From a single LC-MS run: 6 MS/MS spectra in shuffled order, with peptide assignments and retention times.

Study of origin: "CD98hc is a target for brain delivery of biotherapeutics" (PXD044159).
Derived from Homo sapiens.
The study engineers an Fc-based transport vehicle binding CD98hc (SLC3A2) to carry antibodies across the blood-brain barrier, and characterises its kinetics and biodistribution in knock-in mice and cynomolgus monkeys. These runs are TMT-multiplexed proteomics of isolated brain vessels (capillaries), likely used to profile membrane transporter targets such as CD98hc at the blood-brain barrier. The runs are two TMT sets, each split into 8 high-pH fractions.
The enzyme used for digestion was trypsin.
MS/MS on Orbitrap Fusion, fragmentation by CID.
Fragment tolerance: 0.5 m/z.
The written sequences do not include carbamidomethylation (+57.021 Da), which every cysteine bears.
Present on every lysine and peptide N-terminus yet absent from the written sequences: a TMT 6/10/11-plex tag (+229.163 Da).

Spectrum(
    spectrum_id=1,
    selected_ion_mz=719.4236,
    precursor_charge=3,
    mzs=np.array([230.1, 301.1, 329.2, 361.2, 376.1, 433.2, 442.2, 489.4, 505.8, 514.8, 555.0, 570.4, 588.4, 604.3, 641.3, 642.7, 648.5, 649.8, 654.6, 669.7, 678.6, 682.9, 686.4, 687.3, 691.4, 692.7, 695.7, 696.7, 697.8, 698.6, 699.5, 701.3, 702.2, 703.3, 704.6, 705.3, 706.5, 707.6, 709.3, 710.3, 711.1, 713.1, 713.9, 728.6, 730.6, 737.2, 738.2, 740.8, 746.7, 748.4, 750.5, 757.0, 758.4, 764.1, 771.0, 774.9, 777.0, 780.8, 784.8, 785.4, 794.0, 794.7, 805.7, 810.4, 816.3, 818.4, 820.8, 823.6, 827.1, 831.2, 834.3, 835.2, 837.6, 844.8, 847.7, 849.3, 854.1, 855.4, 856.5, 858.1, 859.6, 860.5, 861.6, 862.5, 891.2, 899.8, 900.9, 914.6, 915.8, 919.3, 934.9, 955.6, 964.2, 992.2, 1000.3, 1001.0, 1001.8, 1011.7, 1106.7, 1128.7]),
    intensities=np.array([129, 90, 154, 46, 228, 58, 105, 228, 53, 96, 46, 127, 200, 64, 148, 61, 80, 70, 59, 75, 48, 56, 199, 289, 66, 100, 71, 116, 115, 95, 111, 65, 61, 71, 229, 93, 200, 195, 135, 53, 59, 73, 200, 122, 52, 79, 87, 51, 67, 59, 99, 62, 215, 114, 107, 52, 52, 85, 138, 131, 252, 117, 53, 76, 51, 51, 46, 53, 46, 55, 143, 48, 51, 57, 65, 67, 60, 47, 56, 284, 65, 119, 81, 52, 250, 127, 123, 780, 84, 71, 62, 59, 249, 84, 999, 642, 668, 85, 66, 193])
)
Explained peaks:
301.1,a1
329.2,b1
376.1,y1
442.2,b2
489.4,y2
514.8,b8²⁺
570.4,b3
588.4,y3
641.3,b4
686.4,y9²⁺
758.4,y11²⁺
784.8,b12²⁺ or y12-H2O²⁺
794.0,y12²⁺
834.3,b13²⁺
858.1,y13²⁺
891.2,b14²⁺
914.6,y14²⁺
1128.7,y7
Candidates, best first:
  VLQAGSSRPWQEVLK (99%)
RT (min): 114.6

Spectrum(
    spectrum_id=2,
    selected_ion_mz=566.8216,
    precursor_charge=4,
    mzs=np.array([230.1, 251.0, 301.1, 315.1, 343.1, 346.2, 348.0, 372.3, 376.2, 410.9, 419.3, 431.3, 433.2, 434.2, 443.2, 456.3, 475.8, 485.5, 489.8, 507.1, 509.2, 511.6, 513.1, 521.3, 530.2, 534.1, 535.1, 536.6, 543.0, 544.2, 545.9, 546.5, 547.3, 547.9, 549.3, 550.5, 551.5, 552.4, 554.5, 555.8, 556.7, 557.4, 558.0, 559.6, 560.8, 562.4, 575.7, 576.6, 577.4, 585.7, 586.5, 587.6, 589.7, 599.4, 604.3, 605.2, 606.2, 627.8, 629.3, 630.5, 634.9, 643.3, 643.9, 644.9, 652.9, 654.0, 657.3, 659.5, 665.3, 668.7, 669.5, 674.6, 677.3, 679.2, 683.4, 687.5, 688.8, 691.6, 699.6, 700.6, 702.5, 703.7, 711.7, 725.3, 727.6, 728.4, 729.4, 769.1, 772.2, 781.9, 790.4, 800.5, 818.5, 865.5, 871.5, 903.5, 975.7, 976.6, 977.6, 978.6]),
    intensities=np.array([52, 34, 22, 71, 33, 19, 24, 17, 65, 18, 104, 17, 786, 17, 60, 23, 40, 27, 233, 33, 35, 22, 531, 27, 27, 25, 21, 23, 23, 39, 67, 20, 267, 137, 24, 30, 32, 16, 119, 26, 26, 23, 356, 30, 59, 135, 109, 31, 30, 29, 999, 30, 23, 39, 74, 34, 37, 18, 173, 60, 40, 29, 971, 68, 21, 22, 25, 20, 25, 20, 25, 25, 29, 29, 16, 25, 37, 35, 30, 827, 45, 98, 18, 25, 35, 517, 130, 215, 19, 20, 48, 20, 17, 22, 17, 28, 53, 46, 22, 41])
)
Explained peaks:
376.2,y1
433.2,b5²⁺
443.2,b2
489.8,b6²⁺
513.1,y12³⁺
547.3,b7²⁺
554.5,b13³⁺
558.0,y8²⁺
562.4,p-H2O⁴⁺
575.7,b8²⁺
586.5,y9²⁺
604.3,y3
605.2,y3 13C
629.3,b3
630.5,b3 13C
643.9,y10²⁺
700.6,y11²⁺
728.4,b4
729.4,b4 13C
769.1,y12²⁺
865.5,b5
978.6,b6
Candidates, best first:
  NVWVHLDGPGVTRPMK (99%)
RT (min): 97.0

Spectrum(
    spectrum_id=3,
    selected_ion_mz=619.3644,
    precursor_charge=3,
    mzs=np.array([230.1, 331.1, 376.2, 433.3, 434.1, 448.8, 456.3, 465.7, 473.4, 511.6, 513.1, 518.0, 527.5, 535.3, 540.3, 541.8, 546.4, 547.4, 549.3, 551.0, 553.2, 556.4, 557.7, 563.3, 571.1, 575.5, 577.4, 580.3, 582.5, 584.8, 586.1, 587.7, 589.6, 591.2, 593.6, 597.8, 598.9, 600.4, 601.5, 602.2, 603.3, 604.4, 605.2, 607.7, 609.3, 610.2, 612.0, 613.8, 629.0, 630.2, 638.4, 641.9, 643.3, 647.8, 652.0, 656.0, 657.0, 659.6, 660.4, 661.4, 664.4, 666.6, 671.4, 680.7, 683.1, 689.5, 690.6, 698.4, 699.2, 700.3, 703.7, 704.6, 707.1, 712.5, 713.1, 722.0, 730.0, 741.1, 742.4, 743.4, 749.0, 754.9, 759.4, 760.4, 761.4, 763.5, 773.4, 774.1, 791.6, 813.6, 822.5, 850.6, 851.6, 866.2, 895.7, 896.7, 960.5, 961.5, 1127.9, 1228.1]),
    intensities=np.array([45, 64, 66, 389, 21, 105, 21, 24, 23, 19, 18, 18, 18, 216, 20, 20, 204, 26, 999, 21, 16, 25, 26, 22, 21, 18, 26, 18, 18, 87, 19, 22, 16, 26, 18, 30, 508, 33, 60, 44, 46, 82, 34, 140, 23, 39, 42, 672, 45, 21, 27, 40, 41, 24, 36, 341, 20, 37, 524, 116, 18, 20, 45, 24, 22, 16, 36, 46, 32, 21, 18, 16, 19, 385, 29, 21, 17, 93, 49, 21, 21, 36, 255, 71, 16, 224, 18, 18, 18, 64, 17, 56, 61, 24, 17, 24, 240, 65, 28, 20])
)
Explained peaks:
331.1,b1
376.2,y1
433.3,y2
434.1,y2 13C
448.8,y6²⁺
546.4,y3
547.4,y3 13C
549.3,b9²⁺
551.0,y8²⁺
598.9,b10²⁺
607.7,y10²⁺
613.8,p-H2O³⁺
656.0,b11²⁺
660.4,y4
661.4,y4 13C
712.5,b12²⁺
741.1,b13²⁺
742.4,y5-NH3
743.4,y5-NH3 13C
759.4,y5
760.4,y5 13C
763.5,y13²⁺
813.6,b7
960.5,b8
961.5,b8 13C
Candidates, best first:
  TPTLGGGFHVNLGK (99%)
RT (min): 109.7

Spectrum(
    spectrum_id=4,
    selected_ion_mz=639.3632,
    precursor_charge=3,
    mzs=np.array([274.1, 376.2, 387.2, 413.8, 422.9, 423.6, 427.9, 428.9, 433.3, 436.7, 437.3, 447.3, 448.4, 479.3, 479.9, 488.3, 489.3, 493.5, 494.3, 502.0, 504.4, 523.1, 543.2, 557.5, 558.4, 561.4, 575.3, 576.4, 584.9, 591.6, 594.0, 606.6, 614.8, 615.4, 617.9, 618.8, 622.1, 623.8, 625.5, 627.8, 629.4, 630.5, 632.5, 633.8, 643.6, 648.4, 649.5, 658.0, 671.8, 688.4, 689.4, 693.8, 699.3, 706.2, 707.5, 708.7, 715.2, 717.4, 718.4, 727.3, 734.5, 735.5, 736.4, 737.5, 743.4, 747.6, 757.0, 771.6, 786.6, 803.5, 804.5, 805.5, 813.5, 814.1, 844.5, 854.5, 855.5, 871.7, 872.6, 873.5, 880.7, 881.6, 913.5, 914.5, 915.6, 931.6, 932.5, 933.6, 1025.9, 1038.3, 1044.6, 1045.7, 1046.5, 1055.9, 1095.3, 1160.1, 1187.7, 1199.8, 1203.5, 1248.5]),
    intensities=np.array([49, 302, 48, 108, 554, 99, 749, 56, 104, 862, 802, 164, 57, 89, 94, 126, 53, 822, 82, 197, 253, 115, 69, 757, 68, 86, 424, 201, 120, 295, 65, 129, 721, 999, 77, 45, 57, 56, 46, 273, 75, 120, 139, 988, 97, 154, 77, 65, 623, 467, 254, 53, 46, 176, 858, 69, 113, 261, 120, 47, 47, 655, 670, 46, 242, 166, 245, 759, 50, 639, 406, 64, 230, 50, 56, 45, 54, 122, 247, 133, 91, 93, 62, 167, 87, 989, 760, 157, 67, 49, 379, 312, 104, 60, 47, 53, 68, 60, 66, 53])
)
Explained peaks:
274.1,y2
387.2,y3
423.6,y11³⁺
436.7,b6²⁺
488.3,y4
489.3,y4 13C
493.5,b7²⁺
523.1,y9²⁺
557.5,b8²⁺
561.4,b3
575.3,y5
576.4,y5 13C
591.6,y10²⁺
614.8,b9²⁺
630.5,b4-H2O
633.8,p-H2O³⁺
648.4,b4
649.5,b4 13C
671.8,b10²⁺
688.4,y6
689.4,y6 13C
715.2,b11²⁺
717.4,b5-H2O
718.4,b5-H2O 13C
803.5,y7
804.5,y7 13C
844.5,a6
854.5,b6-H2O
871.7,b14²⁺
872.6,b6
873.5,b6 13C
913.5,y8-H2O
914.5,y8-NH3
915.6,y8-NH3 13C
931.6,y8
1044.6,y9
1045.7,y9 13C
Candidates, best first:
  AFLSSHLQDLSTIVR (99%)
RT (min): 139.8

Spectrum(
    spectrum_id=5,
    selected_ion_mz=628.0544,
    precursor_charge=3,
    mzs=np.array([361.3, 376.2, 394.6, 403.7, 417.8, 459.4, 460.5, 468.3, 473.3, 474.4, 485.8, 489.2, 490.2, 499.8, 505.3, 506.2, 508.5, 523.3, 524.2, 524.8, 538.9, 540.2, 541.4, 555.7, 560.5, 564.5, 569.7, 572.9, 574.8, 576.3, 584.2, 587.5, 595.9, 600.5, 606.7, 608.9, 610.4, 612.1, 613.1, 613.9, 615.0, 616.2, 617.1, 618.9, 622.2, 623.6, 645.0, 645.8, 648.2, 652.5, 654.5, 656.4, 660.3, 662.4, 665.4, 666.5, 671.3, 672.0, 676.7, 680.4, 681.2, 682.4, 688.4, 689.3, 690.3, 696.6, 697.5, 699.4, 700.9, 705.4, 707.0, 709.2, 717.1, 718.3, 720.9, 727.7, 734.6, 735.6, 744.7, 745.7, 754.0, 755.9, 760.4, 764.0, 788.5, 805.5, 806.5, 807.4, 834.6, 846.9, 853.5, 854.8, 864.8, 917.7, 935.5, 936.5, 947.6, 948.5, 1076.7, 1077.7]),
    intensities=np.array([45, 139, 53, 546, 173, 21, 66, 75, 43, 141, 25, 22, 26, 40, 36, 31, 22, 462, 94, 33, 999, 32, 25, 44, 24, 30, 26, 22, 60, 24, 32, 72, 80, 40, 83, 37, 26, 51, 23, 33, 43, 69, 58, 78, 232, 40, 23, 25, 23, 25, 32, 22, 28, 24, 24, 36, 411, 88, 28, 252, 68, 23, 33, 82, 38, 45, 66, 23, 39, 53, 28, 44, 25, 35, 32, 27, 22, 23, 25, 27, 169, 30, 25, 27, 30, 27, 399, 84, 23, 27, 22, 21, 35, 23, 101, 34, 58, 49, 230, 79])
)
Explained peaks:
376.2,y1
403.7,y5²⁺
417.8,b5²⁺
474.4,b6²⁺
523.3,y2
524.2,y2 13C
538.9,b7²⁺
671.3,b10-H2O²⁺
680.4,b10²⁺
754.0,b11²⁺
806.5,y5
807.4,y5 13C
834.6,b5
935.5,y6
936.5,y6 13C
947.6,b6
1076.7,b7
1077.7,b7 13C
Candidates, best first:
  HILQLIEPSVFK (99%)
RT (min): 151.4

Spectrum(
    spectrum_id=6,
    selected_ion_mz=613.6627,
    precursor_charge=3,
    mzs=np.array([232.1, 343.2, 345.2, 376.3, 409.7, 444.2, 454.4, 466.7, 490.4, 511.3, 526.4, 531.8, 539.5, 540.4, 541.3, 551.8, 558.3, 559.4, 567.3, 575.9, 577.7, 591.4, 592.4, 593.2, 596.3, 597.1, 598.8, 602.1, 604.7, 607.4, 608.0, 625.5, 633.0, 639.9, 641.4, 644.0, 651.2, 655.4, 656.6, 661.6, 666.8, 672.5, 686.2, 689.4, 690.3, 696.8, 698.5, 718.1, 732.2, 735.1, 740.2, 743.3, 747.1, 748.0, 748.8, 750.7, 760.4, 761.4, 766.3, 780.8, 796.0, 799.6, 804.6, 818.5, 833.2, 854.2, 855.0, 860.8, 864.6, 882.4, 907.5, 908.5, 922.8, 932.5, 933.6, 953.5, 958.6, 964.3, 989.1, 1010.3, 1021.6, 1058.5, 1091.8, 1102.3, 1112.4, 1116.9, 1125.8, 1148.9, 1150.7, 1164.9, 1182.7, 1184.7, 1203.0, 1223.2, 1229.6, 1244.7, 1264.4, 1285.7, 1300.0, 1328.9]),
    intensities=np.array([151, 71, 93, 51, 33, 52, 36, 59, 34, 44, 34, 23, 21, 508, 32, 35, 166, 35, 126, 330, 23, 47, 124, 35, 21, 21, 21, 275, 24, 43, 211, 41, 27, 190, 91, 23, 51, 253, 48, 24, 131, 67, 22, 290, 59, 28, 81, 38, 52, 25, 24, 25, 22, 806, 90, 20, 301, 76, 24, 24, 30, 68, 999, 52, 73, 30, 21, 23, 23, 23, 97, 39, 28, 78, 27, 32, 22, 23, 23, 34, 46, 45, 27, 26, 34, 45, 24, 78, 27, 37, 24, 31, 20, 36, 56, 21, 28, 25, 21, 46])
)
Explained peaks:
232.1,y2
343.2,b1
345.2,y3
454.4,y8²⁺
511.3,y9²⁺
540.4,b7²⁺
558.3,y5
559.4,y5 13C
575.9,b8²⁺
608.0,p-H2O³⁺
641.4,b9²⁺
655.4,b4
656.6,b4 13C
689.4,y6
690.3,y6 13C
698.5,b10²⁺
748.0,b11²⁺
760.4,y7
761.4,y7 13C
804.6,b12²⁺
818.5,b5
907.5,y8
908.5,y8 13C
932.5,b6
933.6,b6 13C
1021.6,y9
1150.7,b8
1184.7,y10
Candidates, best first:
  LPSQYNFAMNVLGR (99%)
RT (min): 155.7